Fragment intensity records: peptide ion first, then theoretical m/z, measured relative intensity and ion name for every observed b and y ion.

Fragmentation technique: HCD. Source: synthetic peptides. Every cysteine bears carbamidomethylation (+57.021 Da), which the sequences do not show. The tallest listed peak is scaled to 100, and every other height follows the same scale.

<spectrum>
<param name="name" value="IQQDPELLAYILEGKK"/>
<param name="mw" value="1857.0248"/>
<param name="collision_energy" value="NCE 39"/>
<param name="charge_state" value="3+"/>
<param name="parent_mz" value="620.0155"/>
<mz_array>147.11 242.15 275.21 332.23 370.21 425.76 461.27 461.27 485.24 574.36 574.36 582.29 687.44 711.33 824.41 850.50 921.54 1034.62 1147.71 1276.75 1373.80</mz_array>
<intensity_array>17 52 14 56 9 6 66 66 32 83 83 5 57 50 39 69 100 49 23 7 20</intensity_array>
<ann>"y1" "b2" "y2" "y3" "b3" "y7^2+" "y4" "y8^2+" "b4" "y5" "y10^2+" "b5" "y6" "b6" "b7" "y7" "y8" "y9" "y10" "y11" "y12"</ann>
</spectrum>

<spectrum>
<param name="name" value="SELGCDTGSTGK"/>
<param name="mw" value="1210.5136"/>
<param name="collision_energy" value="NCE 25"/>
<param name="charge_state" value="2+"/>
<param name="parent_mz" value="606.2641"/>
<mz_array>147.11 204.13 217.08 305.18 330.17 387.19 392.21 413.17 441.68 449.24 498.23 547.22 550.28 562.75 662.24 665.31 763.29 820.31 825.34 882.36 907.35 995.45 1008.39 1065.42</mz_array>
<intensity_array>2 7 92 6 24 8 3 7 2 8 100 4 10 4 2 17 1 1 20 87 1 48 1 1</intensity_array>
<ann>"y1" "y2" "b2" "y3" "b3" "b4" "y4" "y8^2+" "y9^2+" "y5" "y10^2+" "b5" "y6" "y11^2+" "b6" "y7" "b7" "b8" "y8" "y9" "b9" "y10" "b10" "b11"</ann>
</spectrum>

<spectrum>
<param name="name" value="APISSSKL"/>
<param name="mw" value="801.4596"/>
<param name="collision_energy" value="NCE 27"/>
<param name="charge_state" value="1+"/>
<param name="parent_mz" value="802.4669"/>
<mz_array>169.10 260.20 282.18 347.23 369.21 434.26 456.25 521.29 543.28 671.37 731.43</mz_array>
<intensity_array>11 9 13 10 20 25 14 55 20 100 14</intensity_array>
<ann>"b2" "y2" "b3" "y3" "b4" "y4" "b5" "y5" "b6" "b7" "y7"</ann>
</spectrum>